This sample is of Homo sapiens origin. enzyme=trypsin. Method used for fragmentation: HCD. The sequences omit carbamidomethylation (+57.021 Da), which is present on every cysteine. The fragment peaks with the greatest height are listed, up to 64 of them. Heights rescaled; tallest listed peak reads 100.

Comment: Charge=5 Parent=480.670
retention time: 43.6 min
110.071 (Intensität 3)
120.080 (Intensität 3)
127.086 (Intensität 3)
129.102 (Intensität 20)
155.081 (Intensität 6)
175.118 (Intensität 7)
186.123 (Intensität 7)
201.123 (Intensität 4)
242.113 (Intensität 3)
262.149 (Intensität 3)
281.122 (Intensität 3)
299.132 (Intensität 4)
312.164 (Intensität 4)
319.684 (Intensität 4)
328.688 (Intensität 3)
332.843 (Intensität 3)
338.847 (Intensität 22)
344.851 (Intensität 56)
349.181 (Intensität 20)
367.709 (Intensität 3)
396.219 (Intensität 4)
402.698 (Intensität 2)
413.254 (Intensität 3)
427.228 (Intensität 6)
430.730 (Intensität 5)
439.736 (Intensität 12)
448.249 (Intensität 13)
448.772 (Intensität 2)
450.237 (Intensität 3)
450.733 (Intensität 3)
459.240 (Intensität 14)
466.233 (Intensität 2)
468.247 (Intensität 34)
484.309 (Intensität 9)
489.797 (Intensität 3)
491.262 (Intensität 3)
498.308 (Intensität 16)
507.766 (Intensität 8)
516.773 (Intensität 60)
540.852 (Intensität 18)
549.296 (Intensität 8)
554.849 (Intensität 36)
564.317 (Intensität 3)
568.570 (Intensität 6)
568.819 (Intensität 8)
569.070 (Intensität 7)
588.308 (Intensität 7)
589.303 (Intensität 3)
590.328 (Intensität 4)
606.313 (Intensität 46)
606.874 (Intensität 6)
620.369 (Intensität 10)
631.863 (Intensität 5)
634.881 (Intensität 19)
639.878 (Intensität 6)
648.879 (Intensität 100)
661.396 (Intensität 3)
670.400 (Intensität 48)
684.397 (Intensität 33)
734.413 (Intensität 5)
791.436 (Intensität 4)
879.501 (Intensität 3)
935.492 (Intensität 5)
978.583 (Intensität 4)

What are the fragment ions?
127.086  PG-CO internal
155.081  PG internal
175.118  y1
186.123  GK internal
201.123  TV internal
242.113  PGS internal
262.149  y2
299.132  PGSG internal
344.851  y11+++
349.181  y3
367.709  y7++
396.219  y8++
413.254  b8++
427.228  PGSGK internal
430.730  y9-H2O++
439.736  y9++
448.249  y4
448.772  b9++
459.240  y10-H2O++
468.247  y10++
489.797  b10-NH3++
498.308  b10++
507.766  y11-H2O++
516.773  y11++
549.296  y5
554.849  b11++
588.308  y6-H2O
606.313  y6
620.369  b12++
639.878  b13-H2O++
648.879  b13++
684.397  b14++
734.413  y7
791.436  y8
935.492  y10
978.583  b10-NH3

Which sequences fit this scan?
GASARLLRAVIMGAPGSGKGTVSSR (very strong)

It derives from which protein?
GTP:AMP phosphotransferase AK3, mitochondrial (AK3, Q9UIJ7), residues 2 to 26.

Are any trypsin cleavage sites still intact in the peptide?
3; cleavage was missed after R5, R8 and K19.